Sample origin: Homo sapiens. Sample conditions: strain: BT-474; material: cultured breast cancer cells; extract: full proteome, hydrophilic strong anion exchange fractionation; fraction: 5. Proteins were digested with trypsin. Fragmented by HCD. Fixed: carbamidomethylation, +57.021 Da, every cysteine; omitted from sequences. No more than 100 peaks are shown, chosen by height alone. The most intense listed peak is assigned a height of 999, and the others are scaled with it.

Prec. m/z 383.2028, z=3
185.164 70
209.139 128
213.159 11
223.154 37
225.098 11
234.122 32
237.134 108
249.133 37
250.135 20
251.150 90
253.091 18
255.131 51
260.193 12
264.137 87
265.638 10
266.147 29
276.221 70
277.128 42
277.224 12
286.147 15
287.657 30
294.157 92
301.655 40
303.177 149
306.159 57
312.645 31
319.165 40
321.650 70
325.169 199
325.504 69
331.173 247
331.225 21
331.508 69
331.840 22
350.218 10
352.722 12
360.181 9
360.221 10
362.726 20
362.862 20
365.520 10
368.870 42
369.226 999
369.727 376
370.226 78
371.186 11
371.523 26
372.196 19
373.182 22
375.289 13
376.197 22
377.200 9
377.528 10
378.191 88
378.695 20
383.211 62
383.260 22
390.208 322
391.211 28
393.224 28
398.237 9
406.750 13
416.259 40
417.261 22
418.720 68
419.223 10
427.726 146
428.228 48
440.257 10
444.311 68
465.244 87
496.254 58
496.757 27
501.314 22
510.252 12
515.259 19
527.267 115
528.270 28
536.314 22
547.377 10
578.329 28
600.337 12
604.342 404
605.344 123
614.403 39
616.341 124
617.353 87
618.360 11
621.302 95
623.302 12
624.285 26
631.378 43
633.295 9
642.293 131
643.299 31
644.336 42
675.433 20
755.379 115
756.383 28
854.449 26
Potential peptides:
1) [+43.0058]-IHVIDHSGAR	0.99
Mods: carbamylation on the N-terminus
Formula: C48H78N18O15
Bonds covered: 7 of 9
Protein: Tubulin-folding cofactor B (TBCB, Q99426)
Neutral mass: 1146.587 Da
Fragment assignments: 390.208 y4 | 331.173 y9+++ | 303.177 y3 | 427.726 y8++ | 642.293 y6 | 527.267 y5 | 755.379 y7 | 294.157 b2 | 378.191 y7++ | 465.244 HVID internal | 264.137 y5++ | 321.650 y6++ | 331.508 y9+++ isotope | 418.720 y8-H2O++ | 496.254 y9++ | 255.131 y5-H2O++ | 428.228 y8++ isotope | 312.645 y6-H2O++ | 643.299 y6 isotope | 756.383 y7 isotope | 391.211 y4 isotope | 393.224 b3 | 528.270 y5 isotope | 496.757 y9++ isotope | 624.285 y6-H2O | 854.449 y8 | 373.182 y4-NH3 | 331.840 y9+++ 2nd isotope | 378.695 y7++ isotope | 372.196 y4-H2O | 286.147 y3-NH3 | 350.218 HVI internal | 377.528 p-NH3+++ | 419.223 y8-H2O++ isotope